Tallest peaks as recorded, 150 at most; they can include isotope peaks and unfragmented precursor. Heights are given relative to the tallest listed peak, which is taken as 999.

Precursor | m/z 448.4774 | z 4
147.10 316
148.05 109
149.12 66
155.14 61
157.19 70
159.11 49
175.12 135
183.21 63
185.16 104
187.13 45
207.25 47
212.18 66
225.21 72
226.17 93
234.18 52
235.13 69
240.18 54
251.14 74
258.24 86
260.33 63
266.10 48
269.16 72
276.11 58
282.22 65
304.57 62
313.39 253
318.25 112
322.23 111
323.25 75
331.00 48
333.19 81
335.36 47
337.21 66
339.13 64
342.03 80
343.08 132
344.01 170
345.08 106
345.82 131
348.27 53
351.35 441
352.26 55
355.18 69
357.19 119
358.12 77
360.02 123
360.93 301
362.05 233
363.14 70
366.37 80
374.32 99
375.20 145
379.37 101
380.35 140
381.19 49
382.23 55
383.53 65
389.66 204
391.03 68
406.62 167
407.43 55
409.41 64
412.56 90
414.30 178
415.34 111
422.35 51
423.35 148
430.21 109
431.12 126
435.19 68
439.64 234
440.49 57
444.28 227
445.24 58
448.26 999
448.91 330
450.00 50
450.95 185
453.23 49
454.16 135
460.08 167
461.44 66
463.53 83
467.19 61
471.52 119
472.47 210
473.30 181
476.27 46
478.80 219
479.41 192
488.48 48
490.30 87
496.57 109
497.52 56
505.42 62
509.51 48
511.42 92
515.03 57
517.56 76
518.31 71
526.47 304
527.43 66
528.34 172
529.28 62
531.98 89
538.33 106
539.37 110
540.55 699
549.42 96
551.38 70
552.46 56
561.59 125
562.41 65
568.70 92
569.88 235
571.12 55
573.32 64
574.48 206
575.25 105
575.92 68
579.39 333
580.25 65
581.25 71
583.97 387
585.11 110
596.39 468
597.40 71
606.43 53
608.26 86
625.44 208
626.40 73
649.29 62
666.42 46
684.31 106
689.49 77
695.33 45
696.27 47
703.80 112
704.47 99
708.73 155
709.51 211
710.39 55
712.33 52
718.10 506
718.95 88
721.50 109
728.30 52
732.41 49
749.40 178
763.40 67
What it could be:
1. RWECNRPHSPNGPLK - 0.99
PTMs: none | Chemical formula: C77H119N27O21S | Precursor mass error: +0.6 ppm | Share of listed intensity explained: 19% | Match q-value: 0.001 | Neutral mass: 1789.880 Da
Labelled peaks: y1 at 147.10, y2 at 260.33, y4 at 414.30, y5 at 528.34, y6 at 625.44, y6²⁺ at 313.39, y7 at 712.33, b8²⁺ at 540.55, b8³⁺ at 360.93, b9²⁺ at 583.97, b12²⁺ at 718.10, y3 or y7²⁺ at 357.19, W immonium at 159.11, y5+i at 529.28, y6+i at 626.40

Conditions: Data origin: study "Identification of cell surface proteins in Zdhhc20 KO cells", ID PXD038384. Species sampled: Mus musculus. ZDHHC20, a palmitoyl transferase found in an shRNA screen to promote the metastatic outgrowth of pancreatic cancer cells, was knocked out by CRISPR/Cas9 in mouse pancreatic cancer cells. The cell surface proteome of the knockout cells was compared with that of the parental cells. Conditions of this sample: material: pancreatic cancer cells; genotype: wild type (parental); extract: cell surface biotinylation enrichment. Cleaved with trypsin. Precursors were fragmented using HCD; instrument: Orbitrap Fusion Lumos. MS2 resolution: low (0.5 m/z tolerance).